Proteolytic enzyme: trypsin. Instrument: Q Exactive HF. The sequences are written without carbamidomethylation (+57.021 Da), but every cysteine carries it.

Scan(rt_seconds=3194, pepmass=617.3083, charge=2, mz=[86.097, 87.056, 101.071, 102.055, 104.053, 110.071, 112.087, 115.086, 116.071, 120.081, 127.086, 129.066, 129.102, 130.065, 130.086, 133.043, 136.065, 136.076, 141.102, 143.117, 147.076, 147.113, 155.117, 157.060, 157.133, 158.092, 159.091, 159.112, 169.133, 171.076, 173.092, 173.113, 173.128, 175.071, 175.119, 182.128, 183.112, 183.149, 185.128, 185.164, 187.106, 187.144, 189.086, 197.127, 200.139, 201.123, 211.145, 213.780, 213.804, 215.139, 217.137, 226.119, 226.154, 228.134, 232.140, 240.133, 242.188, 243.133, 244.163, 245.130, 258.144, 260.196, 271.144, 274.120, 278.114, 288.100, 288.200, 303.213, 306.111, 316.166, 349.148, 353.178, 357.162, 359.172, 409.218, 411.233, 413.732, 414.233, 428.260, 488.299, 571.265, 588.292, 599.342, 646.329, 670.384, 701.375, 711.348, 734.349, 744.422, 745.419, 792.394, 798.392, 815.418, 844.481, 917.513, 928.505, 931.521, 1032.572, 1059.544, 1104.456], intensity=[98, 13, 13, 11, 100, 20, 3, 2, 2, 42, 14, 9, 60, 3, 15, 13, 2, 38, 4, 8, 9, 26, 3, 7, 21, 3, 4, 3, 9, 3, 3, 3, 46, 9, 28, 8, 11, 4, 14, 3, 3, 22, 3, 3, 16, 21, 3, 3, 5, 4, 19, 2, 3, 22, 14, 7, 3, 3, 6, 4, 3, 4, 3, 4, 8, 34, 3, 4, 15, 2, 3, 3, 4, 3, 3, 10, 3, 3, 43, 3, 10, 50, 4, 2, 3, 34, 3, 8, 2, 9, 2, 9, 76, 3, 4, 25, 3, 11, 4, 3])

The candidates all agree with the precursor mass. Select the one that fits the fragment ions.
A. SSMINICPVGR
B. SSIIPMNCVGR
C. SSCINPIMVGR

The answer is SSMINICPVGR, option A. Tally of matched b and y ions: 11 for A, 4 for B and 4 for C.

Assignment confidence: 0.99
Annotation: 86.10: immonium L/I; 87.06: immonium N; 104.05: immonium M; 112.09: immonium R-NH3; 133.04: immonium C(cam); 147.08: a_2; 157.06: b_2-H2O; 158.09: y_1-NH3; 169.13: internal PV-CO; 175.07: b_2; 175.12: y_1; 197.13: internal PV; 200.14: internal IN-CO; 217.14: internal MI-CO; 228.13: internal IN; 232.14: y_2; 245.13: internal MI; 274.12: internal IC; 278.11: a_3; 288.10: b_3-H2O; 306.11: b_3; 359.17: internal MIN; 411.23: y_4-NH3; 428.26: y_4; 571.27: y_5-NH3; 588.29: y_5; 646.33: b_6; 701.38: y_6; 798.39: y_7-NH3; 815.42: y_7; 928.51: y_8; 1059.54: y_9